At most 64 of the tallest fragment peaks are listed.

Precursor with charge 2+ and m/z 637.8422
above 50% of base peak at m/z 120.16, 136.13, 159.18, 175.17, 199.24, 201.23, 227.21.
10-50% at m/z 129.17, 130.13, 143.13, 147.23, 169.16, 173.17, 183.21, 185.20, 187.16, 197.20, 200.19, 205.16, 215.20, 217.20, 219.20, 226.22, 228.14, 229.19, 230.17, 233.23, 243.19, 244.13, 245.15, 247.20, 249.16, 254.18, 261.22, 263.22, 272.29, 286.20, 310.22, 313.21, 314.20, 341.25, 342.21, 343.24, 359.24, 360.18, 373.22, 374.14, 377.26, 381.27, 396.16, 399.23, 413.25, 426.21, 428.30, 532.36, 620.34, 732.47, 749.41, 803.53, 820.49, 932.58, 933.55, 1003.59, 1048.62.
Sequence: LSAAEAAEMILR
Certainty: 99%
Could also be: none close
Mods: none
Formula: C54H95N15O18S
Calculated mass: 1273.6700 Da
Error: -0.1 ppm
Cleavages seen: 7 of 11
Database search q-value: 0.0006
From protein: T-complex protein 1 subunit beta (409809, A0A7M7R5N3)
Precursor neutral mass: 1273.670 Da
Peptide ends: one end was not made by the enzyme
Order not shown by the fragments: L1-S2, A7-E8, M9-L11
Annotated peaks: 173.17 a2, 175.17 y1, 183.21 b2-H2O, 201.23 b2, 254.18 b3-H2O, 272.29 b3, 343.24 b4, 532.36 y4, 732.47 y6, 803.53 y7, 932.58 y8, 1003.59 y9

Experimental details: Organism of origin: Apis mellifera. Sample conditions: material: hemocytes; extract: cell-surface tryptic shaving peptides. The protein sample was treated with trypsin for digestion. Fragmentation: HCD; instrument: Orbitrap Exploris 240. Fragments were measured at unit resolution, so match them within 0.5 m/z.